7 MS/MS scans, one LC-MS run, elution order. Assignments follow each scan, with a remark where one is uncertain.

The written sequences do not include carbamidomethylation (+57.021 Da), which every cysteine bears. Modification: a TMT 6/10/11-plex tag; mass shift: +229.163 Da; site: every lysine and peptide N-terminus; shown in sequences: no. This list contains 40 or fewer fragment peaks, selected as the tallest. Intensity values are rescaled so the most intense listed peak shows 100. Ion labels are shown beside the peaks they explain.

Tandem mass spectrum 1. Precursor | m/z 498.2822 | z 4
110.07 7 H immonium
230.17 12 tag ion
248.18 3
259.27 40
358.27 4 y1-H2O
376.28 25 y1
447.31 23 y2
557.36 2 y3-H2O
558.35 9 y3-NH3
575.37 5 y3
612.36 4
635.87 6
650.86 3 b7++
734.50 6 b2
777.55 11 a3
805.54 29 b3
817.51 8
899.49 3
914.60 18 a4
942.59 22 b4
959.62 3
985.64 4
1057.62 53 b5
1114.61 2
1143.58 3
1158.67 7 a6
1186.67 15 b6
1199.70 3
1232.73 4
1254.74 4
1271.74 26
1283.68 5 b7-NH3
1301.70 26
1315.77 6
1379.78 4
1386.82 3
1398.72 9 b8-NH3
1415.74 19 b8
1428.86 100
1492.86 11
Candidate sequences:
  FKAHDENN(+0.98)QAK (prob. 0.55)
  FKAHDENNQAK picked at isotope +1 (prob. 0.35)
Protein: Small ribosomal subunit protein uS17 (rpsQ, P12874)
Residues: 46-56

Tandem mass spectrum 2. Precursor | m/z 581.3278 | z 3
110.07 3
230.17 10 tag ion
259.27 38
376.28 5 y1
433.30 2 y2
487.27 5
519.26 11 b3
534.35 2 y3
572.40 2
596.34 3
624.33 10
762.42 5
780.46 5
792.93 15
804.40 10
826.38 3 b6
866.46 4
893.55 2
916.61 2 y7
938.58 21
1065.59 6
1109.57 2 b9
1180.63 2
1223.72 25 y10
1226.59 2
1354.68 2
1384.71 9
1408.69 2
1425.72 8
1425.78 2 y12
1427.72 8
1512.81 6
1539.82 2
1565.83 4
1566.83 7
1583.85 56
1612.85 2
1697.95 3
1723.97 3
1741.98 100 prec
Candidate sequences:
  SSDLGDLIGVTGK with a sodium ion in place of a proton (+21.982 Da) (unlocalised) (prob. 0.40)

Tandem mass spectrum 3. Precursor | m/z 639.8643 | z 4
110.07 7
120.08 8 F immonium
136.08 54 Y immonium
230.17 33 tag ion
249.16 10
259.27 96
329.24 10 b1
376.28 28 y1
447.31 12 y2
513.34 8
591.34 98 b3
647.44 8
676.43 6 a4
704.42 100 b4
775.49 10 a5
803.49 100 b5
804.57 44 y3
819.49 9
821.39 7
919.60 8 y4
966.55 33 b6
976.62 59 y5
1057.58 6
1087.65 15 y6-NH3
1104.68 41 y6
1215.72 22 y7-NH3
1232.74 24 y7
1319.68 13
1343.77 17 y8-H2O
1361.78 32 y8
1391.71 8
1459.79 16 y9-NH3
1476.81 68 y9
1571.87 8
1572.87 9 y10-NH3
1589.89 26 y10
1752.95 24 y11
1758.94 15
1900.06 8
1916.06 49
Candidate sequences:
  VFDLVYLDEQQGDKAK picked at isotope +1 (prob. 0.99)
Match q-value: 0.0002
Protein: Spore protein YabP (yabP, P37558)
Residues: 77-92

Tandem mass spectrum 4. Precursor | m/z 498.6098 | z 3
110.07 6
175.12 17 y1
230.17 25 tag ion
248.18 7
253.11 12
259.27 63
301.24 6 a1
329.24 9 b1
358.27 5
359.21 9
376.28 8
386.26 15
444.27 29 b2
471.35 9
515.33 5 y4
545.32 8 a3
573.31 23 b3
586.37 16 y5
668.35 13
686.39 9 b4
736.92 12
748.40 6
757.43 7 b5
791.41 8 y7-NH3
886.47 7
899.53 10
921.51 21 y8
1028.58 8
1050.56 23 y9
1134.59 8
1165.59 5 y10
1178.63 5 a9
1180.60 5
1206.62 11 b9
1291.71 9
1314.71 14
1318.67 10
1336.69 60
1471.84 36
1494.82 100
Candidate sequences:
  VDELAEALNLR plus a sodium ion in place of a proton (+21.982 Da), site not determined (prob. 0.90)
Protein: DEAD-box ATP-dependent RNA helicase CshA (cshA, P96614)
Residues: 254-264

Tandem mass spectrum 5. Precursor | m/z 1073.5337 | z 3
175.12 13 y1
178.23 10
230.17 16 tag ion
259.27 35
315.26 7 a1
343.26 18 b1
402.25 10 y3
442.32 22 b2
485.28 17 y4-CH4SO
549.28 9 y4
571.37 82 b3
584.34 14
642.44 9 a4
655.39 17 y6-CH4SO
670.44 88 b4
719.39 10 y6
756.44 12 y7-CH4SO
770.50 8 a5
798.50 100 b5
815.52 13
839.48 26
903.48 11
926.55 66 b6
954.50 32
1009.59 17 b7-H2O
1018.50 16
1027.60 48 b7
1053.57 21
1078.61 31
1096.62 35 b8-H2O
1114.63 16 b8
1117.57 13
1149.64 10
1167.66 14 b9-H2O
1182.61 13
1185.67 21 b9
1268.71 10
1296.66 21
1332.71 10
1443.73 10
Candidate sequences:
  LVEVQQTSAMLTTFNEVDM(+31.99)TAVM(+15.99)NLR (prob. 0.35)

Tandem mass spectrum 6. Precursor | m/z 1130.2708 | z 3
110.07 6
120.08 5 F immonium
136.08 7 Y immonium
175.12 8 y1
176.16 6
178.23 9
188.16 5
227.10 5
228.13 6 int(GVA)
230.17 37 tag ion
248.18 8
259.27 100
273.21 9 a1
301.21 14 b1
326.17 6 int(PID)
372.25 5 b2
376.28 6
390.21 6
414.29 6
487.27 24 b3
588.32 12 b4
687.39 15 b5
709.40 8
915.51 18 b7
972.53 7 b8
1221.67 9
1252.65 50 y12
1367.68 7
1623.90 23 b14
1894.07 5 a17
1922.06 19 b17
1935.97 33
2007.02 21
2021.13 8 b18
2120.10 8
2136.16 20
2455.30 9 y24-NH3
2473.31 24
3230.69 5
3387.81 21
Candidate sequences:
  AADTVIN(+0.98)GVARPIDIGQVNGQYFINIAGGGR picked at isotope +2 (prob. 0.90)
Protein: Diacylglycerol kinase (dagK, O31502)
Residues: 111-141

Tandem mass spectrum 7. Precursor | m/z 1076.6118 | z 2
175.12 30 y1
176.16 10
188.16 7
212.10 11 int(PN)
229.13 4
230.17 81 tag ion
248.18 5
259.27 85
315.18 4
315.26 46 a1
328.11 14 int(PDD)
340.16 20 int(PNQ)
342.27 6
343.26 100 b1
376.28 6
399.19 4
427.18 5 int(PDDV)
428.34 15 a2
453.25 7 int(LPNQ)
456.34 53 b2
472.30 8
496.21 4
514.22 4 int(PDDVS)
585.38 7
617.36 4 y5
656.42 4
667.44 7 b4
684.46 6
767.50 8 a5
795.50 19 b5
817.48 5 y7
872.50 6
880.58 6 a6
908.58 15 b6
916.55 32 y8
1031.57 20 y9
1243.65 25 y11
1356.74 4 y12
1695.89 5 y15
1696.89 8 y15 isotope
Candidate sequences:
  LLPNQLPDDVSITLIDR picked at isotope +1 (prob. 0.90)
Protein: NADH dehydrogenase-like protein YutJ (yutJ, O32117)
Residues: 20-36

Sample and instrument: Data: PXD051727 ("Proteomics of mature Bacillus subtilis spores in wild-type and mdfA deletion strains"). The sample originates from Bacillus subtilis PY79. Recorded for this sample: strain: PY79; material: mature spores; extract: high pH reversed-phase peptide fraction; fraction: 4. The enzyme used for digestion was trypsin. The instrument was Orbitrap Fusion.